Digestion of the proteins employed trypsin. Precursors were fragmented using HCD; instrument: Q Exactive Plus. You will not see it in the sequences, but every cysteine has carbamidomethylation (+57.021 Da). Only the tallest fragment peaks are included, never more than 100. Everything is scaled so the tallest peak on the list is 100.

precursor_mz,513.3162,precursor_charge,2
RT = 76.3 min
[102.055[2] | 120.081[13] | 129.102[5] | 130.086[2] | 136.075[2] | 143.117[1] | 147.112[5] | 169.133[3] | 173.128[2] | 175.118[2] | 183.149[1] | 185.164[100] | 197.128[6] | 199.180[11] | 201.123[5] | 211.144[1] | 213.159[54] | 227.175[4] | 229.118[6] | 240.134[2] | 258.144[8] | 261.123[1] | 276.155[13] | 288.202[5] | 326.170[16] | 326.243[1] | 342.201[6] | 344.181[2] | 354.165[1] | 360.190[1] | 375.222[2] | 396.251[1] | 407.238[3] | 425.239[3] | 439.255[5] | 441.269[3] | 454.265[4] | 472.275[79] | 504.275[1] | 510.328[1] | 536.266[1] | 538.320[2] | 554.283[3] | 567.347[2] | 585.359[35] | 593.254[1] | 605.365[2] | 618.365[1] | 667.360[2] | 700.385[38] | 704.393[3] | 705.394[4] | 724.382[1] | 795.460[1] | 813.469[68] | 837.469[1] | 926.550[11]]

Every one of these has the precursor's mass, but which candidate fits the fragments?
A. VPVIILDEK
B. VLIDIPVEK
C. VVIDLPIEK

Answer: B, VLIDIPVEK. b and y ions with a match: 5 for A, 12 for B and 3 for C.

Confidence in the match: 99%
Peak assignments: imm. E at 102.055, y1-H2O at 129.102, y1-NH3 at 130.086, y1 at 147.112, PV-CO internal at 169.133, IP-CO internal at 183.149, a2 at 185.164, PV internal at 197.128, LI-CO internal at 199.180, ID-CO internal at 201.123, IP internal at 211.144, b2 at 213.159, LI internal at 227.175, ID internal at 229.118, y2-H2O at 258.144, y2 at 276.155, DIP internal at 326.170, b3 at 326.243, LID internal at 342.201, y3 at 375.222, y7++ at 407.238, DIPV internal at 425.239, IDIP internal at 439.255, b4 at 441.269, y4-H2O at 454.265, y4 at 472.275, y5-H2O at 567.347, y5 at 585.359, y6 at 700.385, y7-H2O at 795.460, y7 at 813.469, y8 at 926.550